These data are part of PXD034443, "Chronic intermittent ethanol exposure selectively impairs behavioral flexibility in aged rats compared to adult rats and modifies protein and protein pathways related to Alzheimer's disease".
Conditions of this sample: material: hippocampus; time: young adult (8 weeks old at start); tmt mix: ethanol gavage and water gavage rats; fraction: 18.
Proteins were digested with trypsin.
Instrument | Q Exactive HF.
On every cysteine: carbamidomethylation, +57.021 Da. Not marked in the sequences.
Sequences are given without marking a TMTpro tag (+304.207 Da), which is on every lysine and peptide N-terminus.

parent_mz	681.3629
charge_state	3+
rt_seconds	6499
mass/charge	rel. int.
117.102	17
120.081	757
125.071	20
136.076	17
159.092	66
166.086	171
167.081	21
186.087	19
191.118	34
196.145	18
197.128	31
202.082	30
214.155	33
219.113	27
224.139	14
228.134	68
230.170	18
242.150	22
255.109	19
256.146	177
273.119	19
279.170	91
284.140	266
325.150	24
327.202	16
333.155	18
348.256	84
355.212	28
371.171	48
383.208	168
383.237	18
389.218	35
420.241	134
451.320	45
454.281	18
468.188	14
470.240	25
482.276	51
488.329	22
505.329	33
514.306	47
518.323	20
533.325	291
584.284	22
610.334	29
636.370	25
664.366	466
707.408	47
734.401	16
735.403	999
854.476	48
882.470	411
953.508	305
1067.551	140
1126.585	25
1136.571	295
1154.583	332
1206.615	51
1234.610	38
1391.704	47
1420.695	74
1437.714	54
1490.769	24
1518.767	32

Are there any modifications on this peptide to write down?
None to report.

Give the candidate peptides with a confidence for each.
DIMAFANSPWVVQLF
Conf.: 99%
Runners-up: none in contention

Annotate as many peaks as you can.
y1 at 166.086; y2 at 279.170; b1 at 420.241; b2 at 533.325; b3 at 664.366; b4 at 735.403; b5 at 882.470; b6 at 953.508; b7 at 1067.551; b8 at 1154.583; b10 at 1437.714; y3-H2O at 389.218; b8-H2O at 1136.571; b9-NH3 at 1234.610; b10-NH3 at 1420.695; b11-H2O at 1518.767; a2 at 505.329; a3 at 636.370; a4 at 707.408; a5 at 854.476; a8 at 1126.585; int(AN) at 186.087; int(AF-CO) at 191.118; int(NS) at 202.082; int(QL-CO) at 214.155; int(AF) at 219.113; int(VQ) at 228.134; int(QL) at 242.150; int(ANS-H2O) at 255.109; int(PW-CO) at 256.146; int(ANS) at 273.119; int(PW) at 284.140; int(VVQ) at 327.202; int(FAN) at 333.155; int(SPW) at 371.171; int(PWV) at 383.208; int(SPWV) at 470.240; int(PWVV) at 482.276; int(PWVVQ) at 610.334; imm. F at 120.081; imm. W at 159.092

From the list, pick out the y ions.
y1 and y2.

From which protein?
Rho-associated protein kinase 1 (Rock1, Q63644), residues 126 to 140; the same sequence is also encoded elsewhere (other genes: 1).

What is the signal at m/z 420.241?
m/z 420.241 represents b1, namely the first residue (D), charge 1+.